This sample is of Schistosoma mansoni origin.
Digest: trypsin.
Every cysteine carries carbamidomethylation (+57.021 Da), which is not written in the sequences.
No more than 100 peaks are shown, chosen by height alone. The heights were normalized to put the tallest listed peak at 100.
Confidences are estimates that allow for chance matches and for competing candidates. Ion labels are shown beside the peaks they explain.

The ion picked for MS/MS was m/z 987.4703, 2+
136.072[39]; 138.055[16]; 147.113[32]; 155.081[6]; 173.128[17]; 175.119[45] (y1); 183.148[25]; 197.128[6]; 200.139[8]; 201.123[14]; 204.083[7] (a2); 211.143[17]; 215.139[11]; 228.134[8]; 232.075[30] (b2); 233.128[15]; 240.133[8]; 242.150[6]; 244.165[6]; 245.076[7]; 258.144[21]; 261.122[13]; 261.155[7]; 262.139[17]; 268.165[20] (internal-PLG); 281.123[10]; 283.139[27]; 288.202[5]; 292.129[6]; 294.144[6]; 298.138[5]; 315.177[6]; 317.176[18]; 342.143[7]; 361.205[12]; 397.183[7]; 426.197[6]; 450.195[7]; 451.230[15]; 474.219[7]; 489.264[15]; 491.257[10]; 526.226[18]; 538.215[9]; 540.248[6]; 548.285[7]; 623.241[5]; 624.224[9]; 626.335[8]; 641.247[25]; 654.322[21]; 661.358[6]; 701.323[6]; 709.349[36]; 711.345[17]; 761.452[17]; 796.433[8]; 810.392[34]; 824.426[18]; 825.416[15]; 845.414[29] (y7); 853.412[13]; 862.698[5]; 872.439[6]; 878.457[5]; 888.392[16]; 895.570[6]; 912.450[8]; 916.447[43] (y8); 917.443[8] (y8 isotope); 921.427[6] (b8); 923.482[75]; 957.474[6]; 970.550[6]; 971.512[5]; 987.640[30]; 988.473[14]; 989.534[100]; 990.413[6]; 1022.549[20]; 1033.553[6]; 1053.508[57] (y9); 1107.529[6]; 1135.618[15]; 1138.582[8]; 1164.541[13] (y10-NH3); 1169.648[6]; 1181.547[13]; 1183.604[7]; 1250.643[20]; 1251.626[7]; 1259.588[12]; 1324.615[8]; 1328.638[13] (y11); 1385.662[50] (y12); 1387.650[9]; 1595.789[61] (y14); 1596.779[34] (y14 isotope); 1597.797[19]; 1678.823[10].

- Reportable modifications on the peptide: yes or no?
  No, nothing to report.

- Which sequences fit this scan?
  ACFPLGFQHATFYSATR
Estimated confidence: 99%